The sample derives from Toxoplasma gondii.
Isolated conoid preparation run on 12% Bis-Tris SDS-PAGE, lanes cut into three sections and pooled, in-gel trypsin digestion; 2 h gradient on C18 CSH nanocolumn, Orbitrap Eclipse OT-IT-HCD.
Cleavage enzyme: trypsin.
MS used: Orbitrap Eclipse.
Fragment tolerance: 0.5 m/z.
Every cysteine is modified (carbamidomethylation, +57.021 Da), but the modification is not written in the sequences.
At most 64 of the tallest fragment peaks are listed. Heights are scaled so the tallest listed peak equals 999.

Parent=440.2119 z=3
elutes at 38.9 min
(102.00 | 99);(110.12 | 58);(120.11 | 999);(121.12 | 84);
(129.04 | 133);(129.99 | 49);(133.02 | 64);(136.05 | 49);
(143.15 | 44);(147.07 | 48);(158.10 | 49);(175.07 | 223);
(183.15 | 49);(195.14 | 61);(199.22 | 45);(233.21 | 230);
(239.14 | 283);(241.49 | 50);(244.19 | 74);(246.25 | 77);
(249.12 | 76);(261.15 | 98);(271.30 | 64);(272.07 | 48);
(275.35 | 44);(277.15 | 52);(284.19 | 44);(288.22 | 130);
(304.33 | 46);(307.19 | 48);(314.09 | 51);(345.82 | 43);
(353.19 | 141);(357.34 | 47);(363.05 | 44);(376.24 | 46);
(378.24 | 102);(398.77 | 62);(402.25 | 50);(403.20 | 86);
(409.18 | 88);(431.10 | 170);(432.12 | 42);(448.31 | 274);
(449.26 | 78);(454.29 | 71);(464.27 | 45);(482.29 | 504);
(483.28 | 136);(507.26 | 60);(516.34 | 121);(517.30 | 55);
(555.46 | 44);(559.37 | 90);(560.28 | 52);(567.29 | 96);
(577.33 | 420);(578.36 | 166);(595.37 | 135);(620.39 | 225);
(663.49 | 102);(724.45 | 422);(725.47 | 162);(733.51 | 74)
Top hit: THNEIFECLR [secure, 99%]
Modifications: only the fixed ones | Molecular formula: C56H87N17O18S | Calculated monoisotopic mass: 1317.6136 Da | Intensity explained: 57% | Bonds covered: 8 of 9 | Source protein: Acyltransferase domain-containing protein (TGME49_240860, A0A125YWP9) | Location: 248-257 | Protein's organism: Toxoplasma gondii | Precursor neutral mass: 1317.614 Da | Order not fixed by the main ion series: T1-H2
Peak annotations: 110.12 -> imm(H); 120.11 -> imm(F); 158.10 -> y1-NH3; 175.07 -> y1; 239.14 -> b2; 288.22 -> y2; 353.19 -> b3; 448.31 -> y3; 449.26 -> y3 M+1; 464.27 -> b4-H2O; 482.29 -> b4; 483.28 -> b4 M+1; 516.34 -> b8²⁺; 559.37 -> y4-H2O; 577.33 -> y4; 578.36 -> y4 M+1; 595.37 -> b5; 724.45 -> y5; 725.47 -> y5 M+1